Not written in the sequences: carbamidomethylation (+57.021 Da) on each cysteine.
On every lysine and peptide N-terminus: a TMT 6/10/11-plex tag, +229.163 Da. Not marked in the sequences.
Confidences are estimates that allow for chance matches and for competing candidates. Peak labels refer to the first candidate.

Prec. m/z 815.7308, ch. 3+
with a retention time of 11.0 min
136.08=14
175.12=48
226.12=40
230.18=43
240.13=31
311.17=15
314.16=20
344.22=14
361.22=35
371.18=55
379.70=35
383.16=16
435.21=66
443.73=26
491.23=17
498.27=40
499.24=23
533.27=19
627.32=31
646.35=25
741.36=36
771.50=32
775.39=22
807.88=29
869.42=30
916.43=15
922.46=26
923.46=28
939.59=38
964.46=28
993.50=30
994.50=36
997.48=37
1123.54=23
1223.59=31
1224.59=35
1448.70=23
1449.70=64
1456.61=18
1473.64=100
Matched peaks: y1 = 175.12 | internal-QP = 226.12 | b3++ = 314.16 | b1 = 361.22 | b4++ = 371.18 | b5++ = 435.21 | b2 = 498.27 | b6++ = 499.24 | y5 = 533.27 | b3 = 627.32 | y6 = 646.35 | b4 = 741.36 | y7 = 775.39 | b5 = 869.42 | y8 = 922.46 | y8 iso1 = 923.46 | y9 = 993.50 | y9 iso1 = 994.50 | b6 = 997.48 | y11 = 1223.59 | y11 iso1 = 1224.59 | y13 = 1448.70
Top hit: MHENQQPQTEAFELSAAER
Probability correct: 99%
Precursor error: +4.6 ppm; Share of listed intensity explained: 57%; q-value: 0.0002; Species: Escherichia coli; Observed mass: 2444.171 Da; Order not fixed by the main ion series: P7-Q8, T9-E10, S15-E18

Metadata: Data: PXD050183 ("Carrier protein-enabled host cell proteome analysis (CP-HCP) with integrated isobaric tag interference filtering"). The sample was taken from Escherichia coli. Conditions of this sample: strain: DH5-alpha; material: cell lysate digest; medium: LB broth. Proteolysis was carried out with trypsin. For these measurements the instrument was Orbitrap Fusion and fragmentation was done by HCD.